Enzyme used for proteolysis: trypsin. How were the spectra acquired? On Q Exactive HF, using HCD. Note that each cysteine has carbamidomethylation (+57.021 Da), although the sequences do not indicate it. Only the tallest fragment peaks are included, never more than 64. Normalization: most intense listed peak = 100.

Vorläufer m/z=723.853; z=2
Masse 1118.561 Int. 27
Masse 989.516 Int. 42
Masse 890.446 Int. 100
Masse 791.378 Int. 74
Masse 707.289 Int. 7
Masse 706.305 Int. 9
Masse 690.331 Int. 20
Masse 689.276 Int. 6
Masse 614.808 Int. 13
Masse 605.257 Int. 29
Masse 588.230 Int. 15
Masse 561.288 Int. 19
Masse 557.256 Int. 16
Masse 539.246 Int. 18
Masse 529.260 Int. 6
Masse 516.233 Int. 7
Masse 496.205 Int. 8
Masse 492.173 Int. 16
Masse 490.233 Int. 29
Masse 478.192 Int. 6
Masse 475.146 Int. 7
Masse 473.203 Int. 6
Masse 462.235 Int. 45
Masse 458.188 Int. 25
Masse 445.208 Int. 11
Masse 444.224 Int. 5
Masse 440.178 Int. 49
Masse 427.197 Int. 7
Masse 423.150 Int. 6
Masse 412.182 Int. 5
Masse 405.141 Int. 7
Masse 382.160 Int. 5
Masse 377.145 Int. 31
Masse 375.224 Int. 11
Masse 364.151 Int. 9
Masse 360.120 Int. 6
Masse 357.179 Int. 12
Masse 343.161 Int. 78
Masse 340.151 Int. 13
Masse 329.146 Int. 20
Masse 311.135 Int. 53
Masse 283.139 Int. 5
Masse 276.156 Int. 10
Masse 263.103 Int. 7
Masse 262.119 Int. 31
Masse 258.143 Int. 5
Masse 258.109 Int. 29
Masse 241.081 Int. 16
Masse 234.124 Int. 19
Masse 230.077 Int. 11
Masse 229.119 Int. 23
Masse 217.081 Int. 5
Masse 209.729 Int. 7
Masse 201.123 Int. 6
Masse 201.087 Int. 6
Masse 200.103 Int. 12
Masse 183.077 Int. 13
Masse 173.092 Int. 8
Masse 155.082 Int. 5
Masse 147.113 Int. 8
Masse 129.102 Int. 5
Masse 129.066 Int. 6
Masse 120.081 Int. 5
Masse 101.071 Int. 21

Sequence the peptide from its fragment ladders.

Precursor m/z = 723.853, charge = 2+, neutral mass = 1445.691 Da.

Starting from water plus a proton (19.018), the y series reads from the C-terminus:
y1 147.113: +128.095 = K
y2 276.156: +129.043 = E
y3 375.224: +99.068 = V
y 561.288: +186.064 = tentatively W, or A + D, or E + G, order unknown
y 690.331: +129.043 = E
y 791.378: +101.047 = T
y 890.446: +99.068 = V
y 989.516: +99.070 = V
y 1118.561: +129.045 = E
Final y -> MH+: 328.14 = a gap, not read here

b ladder from the N-terminus, baseline proton = 1.007:
b2 201.087: +200.080 = tentatively A + E, order unknown
b3 329.146: +128.059 = Q
b4 458.188: +129.042 = E
b5 557.256: +99.068 = V

So far the sequence reads <gap 200.080>QEVVTE<gap 186.064>VEK, with masses in place of the unread parts.

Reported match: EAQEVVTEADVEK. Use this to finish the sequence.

EA accounts for the 200.080 gap (calc. 200.080).
AD accounts for the 186.064 gap (calc. 186.064).
The peptide's calculated mass is 1445.689 Da.

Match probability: 99%
Interpreted peaks:
- imm(Q), 101.071
- y1-H2O, 129.102
- y1, 147.113
- a2, 173.092
- b2-H2O, 183.077
- int AQ, 200.103
- b2, 201.087
- int VT, 201.123
- int EV, 229.119
- int QE, 258.109
- y2-H2O, 258.143
- y2, 276.156
- b3-H2O, 311.135
- b3, 329.146
- int QEV, 357.179
- y3, 375.224
- b4-H2O, 440.178
- b4, 458.188
- a5, 529.260
- b5-H2O, 539.246
- b5, 557.256
- y5, 561.288
- y11-H2O(2+), 614.808
- y6, 690.331
- y7, 791.378
- y8, 890.446
- y9, 989.516
- y10, 1118.561